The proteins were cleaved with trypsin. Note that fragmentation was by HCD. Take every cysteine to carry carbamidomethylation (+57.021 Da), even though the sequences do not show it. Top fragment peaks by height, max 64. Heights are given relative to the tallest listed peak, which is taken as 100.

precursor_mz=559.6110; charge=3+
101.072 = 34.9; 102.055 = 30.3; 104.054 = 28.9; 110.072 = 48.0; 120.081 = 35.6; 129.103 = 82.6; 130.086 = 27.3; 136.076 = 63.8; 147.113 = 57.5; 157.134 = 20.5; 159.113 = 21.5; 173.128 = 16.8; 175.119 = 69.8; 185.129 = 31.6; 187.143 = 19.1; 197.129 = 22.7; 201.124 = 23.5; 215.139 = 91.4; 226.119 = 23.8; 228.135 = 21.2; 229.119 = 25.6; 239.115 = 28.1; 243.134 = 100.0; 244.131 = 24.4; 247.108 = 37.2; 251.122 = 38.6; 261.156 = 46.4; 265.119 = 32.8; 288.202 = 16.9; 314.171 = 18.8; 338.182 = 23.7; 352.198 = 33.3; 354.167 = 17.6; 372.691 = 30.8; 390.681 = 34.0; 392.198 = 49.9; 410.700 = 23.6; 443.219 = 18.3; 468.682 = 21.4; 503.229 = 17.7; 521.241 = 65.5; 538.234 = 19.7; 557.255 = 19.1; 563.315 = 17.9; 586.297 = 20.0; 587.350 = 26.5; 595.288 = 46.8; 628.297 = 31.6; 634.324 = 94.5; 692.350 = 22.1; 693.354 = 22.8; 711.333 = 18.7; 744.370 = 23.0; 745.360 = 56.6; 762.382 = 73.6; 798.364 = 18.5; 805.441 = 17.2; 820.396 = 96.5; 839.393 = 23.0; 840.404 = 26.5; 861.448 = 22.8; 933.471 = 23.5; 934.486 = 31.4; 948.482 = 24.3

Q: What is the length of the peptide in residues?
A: 16 amino acid residues.

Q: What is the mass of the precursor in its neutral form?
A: Applying (m/z − 1.00728) × 3 yields 1675.811 Da.

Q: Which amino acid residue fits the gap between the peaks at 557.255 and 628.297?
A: A gap of 71.042 fits alanine (A), residue mass 71.037.

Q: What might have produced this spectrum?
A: LEEAGGATSVQIEMNK, 0.99

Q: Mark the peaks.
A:
101.07 → Imm-Q
102.06 → Imm-E
104.05 → Imm-M
129.10 → y1-H2O
130.09 → y1-NH3
147.11 → y1
215.14 → a2
228.14 → VQ internal
243.13 → b2
244.13 → y2-NH3
261.16 → y2
354.17 → b3-H2O
372.69 → y6-H2O²⁺
392.20 → y3
443.22 → b4
503.23 → y4-H2O
521.24 → y4
557.26 → b6
628.30 → b7
634.32 → y5
711.33 → b8-H2O
744.37 → y6-H2O
745.36 → y6-NH3
762.38 → y6
798.36 → b9-H2O
861.45 → y7
948.48 → y8